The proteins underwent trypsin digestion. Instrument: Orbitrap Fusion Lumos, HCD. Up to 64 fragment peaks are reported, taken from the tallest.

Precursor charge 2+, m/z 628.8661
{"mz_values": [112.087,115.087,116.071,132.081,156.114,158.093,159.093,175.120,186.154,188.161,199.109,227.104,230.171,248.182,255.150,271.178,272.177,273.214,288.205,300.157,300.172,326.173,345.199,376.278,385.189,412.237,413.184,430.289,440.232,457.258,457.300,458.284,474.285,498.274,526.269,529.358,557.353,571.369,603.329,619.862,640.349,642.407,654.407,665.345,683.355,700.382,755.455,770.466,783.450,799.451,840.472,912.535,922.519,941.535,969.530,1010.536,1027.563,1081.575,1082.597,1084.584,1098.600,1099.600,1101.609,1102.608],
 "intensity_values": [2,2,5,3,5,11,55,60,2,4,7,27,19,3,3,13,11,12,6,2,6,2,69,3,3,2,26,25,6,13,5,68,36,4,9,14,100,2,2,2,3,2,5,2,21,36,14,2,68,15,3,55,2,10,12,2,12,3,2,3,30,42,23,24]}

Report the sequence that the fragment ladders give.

Precursor m/z = 628.8661, charge = 2+, neutral mass = 1255.718 Da.

y ladder from the C-terminus, baseline water + proton = 19.018:
y1 175.120: +156.102 = R
y2 288.205: +113.085 = L/I
y3 474.285: +186.080 = W
y4 603.329: +129.044 = E
y5 700.382: +97.053 = P
y6 799.451: +99.069 = V
y7 912.535: +113.084 = L/I
Subtracting the last y ion from MH+: 344.19 = D with the terminal +229.16

With a proton (1.007) as the starting point, the b ladder from the N-terminus reads:
b1 345.199: +344.192 = D with the terminal +229.16
b2 458.284: +113.085 = L/I
b3 557.353: +99.069 = V
b4 654.407: +97.054 = P
b5 783.450: +129.043 = E
b6 969.530: +186.080 = W
What remains between the final b ion and the whole peptide (MH+, less water)? 269.18 = a gap (could be L/I + R, in either order)

Peptide match [TMT6plex]-DIVPEWLR; calc. mass 1255.713 Da. The steps do not tell L from I, so the letters chosen there are not shown by the ladders.

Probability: 0.99
Explained peaks:
m/z 175.120: y1
m/z 288.205: y2
m/z 474.285: y3
m/z 603.329: y4
m/z 700.382: y5
m/z 799.451: y6
m/z 912.535: y7
m/z 345.199: b1
m/z 458.284: b2
m/z 557.353: b3
m/z 654.407: b4
m/z 783.450: b5
m/z 969.530: b6
m/z 158.093: y1-17
m/z 271.178: y2-17
m/z 457.258: y3-17
m/z 683.355: y5-17
m/z 430.289: a2
m/z 529.358: a3
m/z 755.455: a5
m/z 941.535: a6
m/z 619.862: prec-18^2
m/z 199.109: int. PE-28
m/z 227.104: int. PE
m/z 272.177: int. WL-28
m/z 300.172: int. WL
m/z 326.173: int. VPE
m/z 413.184: int. PEW
m/z 526.269: int. PEWL
m/z 112.087: immonium R-17
m/z 159.093: immonium W
m/z 230.171: intact tag